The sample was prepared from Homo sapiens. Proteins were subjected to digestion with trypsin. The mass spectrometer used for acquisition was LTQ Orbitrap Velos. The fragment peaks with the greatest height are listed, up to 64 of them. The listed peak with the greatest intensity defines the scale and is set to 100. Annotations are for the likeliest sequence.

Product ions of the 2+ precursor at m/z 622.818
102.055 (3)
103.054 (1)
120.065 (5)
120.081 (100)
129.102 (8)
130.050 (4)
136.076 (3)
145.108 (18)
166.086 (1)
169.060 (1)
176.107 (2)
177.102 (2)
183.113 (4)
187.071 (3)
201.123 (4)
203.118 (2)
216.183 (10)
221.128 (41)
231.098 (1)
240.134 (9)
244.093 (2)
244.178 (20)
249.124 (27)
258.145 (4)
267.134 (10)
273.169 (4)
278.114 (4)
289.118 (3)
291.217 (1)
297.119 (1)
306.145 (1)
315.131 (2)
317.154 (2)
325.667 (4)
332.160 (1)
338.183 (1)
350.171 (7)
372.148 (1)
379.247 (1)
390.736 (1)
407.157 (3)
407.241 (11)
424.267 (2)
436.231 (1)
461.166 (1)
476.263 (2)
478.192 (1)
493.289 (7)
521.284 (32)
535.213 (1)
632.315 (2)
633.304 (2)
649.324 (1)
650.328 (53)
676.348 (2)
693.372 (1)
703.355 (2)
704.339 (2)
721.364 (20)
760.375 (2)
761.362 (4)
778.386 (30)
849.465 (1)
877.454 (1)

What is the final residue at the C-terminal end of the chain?
Threonine, i.e. T.

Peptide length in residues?
10 residues long.

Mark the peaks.
120.081 [imm(F)]; 650.328 [b4]; 521.284 [b3]; 778.386 [b6]; 249.124 [y2-H2O]; 244.178 [b1]; 721.364 [b5]; 145.108 [tag ion]; 407.241 [b2]; 267.134 [y2]; 216.183 [a1]; 240.134 [int(GVT-H2O)]; 350.171 [y3-H2O]; 493.289 [a3]; 120.065 [y1]; 258.145 [int(GVT)]; 183.113 [int(VT-H2O)]; 278.114 [int(YN)]; 201.123 [int(VT)]; 761.362 [b6-NH3]; 136.076 [imm(Y)]; 407.157 [int(YNE)]; 102.055 [y1-H2O]; 244.093 [int(NE)]; 633.304 [b4-NH3]; 704.339 [b5-NH3]; 760.375 [b6-H2O]; 315.131 [int(NEA)]; 632.315 [b4-H2O]; 703.355 [b5-H2O]; 693.372 [a5]; 478.192 [int(YNEA)]; 379.247 [a2]; 877.454 [b7]; 297.119 [int(NEA-H2O)]

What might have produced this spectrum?
1) (+144.10)-VYNEAGVTFT - 0.99

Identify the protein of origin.
Glutamate dehydrogenase 1, mitochondrial (GLUD1, P00367), residues 549 to 558.

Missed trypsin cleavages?
None were missed.

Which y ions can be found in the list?
y1 and y2.

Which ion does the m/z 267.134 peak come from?
The peak at m/z 267.134 is assigned to y2, which represents the last 2 residues (FT), charge 1+.